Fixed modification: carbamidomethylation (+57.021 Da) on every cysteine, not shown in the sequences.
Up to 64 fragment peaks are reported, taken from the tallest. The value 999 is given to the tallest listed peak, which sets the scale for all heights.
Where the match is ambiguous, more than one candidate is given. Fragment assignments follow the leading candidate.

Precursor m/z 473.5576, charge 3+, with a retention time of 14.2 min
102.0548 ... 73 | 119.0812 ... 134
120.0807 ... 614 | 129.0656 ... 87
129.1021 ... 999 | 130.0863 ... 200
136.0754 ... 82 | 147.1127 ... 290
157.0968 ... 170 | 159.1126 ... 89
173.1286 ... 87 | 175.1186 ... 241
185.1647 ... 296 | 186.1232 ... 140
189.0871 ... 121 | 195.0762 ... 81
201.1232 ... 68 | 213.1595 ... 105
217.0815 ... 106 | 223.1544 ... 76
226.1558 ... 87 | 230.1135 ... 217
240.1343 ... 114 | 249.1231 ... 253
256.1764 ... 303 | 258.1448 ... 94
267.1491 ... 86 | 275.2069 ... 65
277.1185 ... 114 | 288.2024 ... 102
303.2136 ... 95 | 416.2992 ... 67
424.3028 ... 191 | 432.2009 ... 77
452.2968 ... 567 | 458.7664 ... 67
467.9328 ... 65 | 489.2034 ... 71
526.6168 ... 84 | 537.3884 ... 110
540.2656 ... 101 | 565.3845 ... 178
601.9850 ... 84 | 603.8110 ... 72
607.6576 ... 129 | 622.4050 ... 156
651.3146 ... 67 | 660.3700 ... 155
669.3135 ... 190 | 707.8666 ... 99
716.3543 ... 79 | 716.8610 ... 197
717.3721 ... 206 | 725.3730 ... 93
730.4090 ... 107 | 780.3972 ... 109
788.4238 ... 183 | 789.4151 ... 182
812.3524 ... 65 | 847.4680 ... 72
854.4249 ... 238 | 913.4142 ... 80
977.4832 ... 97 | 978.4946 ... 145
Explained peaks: 129.1021 (y1-H2O); 147.1127 (y1); 230.1135 (b2); 130.0863 (y1-NH3); 226.1558 (y2-H2O); 489.2034 (y8++); 812.3524 (y7-CH4SO)
Leading candidate: TQLVTM(ox)CHMGPK [low]; else TQLVTMCHM(ox)GPK [very low]
These differ only in where the modification sits.
Protein: Transcription elongation factor SPT6 (SUPT6H, Q7KZ85); Neutral mass: 1417.651 Da

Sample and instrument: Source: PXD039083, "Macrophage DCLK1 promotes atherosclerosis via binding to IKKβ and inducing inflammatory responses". Sample organism: Homo sapiens. Experimental condition: strain: HEK293T; material: cell lysate immunoprecipitate; genotype: Flag-DCLK1 overexpression; extract: co-immunoprecipitation. Peptides were produced with trypsin as the protease. Fragmentation: HCD; instrument: Q Exactive Plus.